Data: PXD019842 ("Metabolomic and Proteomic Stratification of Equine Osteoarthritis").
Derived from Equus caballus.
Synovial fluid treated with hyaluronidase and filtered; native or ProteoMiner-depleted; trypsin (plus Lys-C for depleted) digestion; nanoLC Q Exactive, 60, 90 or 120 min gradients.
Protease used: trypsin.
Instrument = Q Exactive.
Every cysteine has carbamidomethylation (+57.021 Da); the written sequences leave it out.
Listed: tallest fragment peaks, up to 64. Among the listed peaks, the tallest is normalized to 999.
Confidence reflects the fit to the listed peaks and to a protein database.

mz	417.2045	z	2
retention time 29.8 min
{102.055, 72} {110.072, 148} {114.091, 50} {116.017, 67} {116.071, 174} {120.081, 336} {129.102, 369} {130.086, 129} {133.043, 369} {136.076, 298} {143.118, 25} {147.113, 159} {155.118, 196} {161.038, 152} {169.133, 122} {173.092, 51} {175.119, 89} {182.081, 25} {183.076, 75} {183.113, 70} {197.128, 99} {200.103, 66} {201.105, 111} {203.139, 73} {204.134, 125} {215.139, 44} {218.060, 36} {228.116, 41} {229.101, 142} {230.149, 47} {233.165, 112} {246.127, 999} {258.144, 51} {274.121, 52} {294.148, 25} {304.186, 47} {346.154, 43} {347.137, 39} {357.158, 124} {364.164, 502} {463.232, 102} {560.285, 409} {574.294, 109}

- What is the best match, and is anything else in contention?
  * CLPVCGK (0.99)

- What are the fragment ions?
  129.102: y1-H2O
130.086: y1-NH3
133.043: a1
147.113: y1
169.133: PV-CO internal
197.128: PV internal
204.134: y2
218.060: CG internal
246.127: a2
274.121: b2
346.154: y3-H2O
347.137: y3-NH3
357.158: PVC internal
364.164: y3
463.232: y4
560.285: y5